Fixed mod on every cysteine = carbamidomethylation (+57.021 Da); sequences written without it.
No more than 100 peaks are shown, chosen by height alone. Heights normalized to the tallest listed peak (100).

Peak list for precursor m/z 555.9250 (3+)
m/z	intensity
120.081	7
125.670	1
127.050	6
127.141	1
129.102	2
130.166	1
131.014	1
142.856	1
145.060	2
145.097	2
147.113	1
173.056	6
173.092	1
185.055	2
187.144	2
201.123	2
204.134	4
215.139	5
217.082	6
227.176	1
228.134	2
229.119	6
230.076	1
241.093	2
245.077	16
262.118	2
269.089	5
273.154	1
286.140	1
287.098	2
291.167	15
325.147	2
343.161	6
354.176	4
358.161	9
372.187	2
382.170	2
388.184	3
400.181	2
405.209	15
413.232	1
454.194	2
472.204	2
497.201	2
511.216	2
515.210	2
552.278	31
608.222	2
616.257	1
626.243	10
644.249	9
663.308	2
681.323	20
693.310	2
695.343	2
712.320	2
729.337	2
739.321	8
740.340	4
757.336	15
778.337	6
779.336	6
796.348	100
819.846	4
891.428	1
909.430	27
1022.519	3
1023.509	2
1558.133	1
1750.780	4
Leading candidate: GDGGLDELIDEFNSGK, 0.99
Mass error: +0.1 ppm; Order not shown by the fragments: G1-D2
Matched peaks:
* 796.348 = y_7
* 552.278 = y_5
* 909.430 = y_8
* 681.323 = y_6
* 245.077 = internal DE
* 405.209 = y_4
* 757.336 = b_8
* 291.167 = y_3
* 626.243 = b_7-H2O
* 644.249 = b_7
* 358.161 = internal LDE
* 739.321 = b_8-H2O
* 120.081 = imm F
* 173.056 = b_2
* 778.337 = y_7-H2O
* 343.161 = internal DGGL
* 217.082 = internal DE-CO
* 229.119 = internal LD
* 269.089 = b_4-H2O
* 204.134 = y_2
* 1022.519 = y_9
* 388.184 = y_4-NH3
* 228.134 = internal GGL
* 145.060 = a_2
* 382.170 = b_5-H2O
* 201.123 = internal LD-CO
* 729.337 = a_8
* 663.308 = y_6-H2O
* 497.201 = b_6-H2O
* 515.210 = b_6
* 372.187 = a_5
* 262.118 = internal FN
* 129.102 = y_1-H2O
* 287.098 = b_4
* 400.181 = b_5
* 230.076 = b_3
* 616.257 = a_7
* 147.113 = y_1
* 891.428 = y_8-H2O
* 273.154 = y_3-H2O
* 286.140 = internal GLD
* 227.176 = internal LI

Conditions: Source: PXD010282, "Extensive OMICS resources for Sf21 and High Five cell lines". Species listed for the study: Spodoptera frugiperda and Trichoplusia ni. Sample details: strain: High Five; material: cells; extract: tryptic peptides, high pH reversed-phase prefractionated; method: MaxQuant Andromeda peak list, HCD FTMS. Enzyme: trypsin. Processing: isotope clusters collapsed and converted to charge 1; other peaks left as measured.